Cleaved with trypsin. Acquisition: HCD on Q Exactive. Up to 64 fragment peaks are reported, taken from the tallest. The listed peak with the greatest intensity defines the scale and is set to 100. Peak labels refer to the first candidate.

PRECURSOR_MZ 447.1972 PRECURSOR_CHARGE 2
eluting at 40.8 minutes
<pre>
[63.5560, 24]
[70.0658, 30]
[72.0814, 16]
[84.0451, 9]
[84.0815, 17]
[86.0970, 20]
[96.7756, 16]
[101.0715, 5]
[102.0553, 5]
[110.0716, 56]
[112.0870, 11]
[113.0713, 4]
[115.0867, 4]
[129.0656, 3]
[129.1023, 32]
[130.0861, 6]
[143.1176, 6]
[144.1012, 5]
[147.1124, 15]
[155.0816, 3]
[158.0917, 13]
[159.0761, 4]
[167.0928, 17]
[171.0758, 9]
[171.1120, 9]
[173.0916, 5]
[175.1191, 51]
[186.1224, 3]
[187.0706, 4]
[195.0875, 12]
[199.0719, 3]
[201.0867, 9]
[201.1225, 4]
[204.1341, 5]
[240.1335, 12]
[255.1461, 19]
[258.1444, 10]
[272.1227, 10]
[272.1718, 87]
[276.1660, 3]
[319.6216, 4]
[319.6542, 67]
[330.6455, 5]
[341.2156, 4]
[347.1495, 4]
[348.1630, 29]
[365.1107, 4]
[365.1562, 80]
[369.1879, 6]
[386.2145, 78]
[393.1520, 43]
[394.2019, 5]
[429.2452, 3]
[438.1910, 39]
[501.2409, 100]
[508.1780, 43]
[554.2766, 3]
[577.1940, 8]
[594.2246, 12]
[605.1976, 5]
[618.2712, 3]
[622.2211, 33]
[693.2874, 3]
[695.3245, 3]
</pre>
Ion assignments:
70.07 → Imm-P
84.05 → a1
101.07 → Imm-Q
110.07 → Imm-H
112.09 → Imm-R-NH3
158.09 → y1-NH3
167.09 → internal GH-CO
171.08 → a2
175.12 → y1
195.09 → internal GH
199.07 → b2
255.15 → y2-NH3
272.17 → y2
319.65 → y5^2+
348.16 → y6^2+
365.16 → a4
369.19 → y3-NH3
386.21 → y3
393.15 → b4
438.19 → p-H2O^2+
501.24 → y4
508.18 → b5
594.22 → a6
605.20 → b6-NH3
622.22 → b6
695.32 → y6
Best hit: (pyro)-QSGHDNPR
Certainty: 99%
Mods: cyclisation to pyroglutamate on the N-terminus; Intensity explained: 74%; Neutral mass: 892.380 Da; Order not shown by the fragments: Q1-S2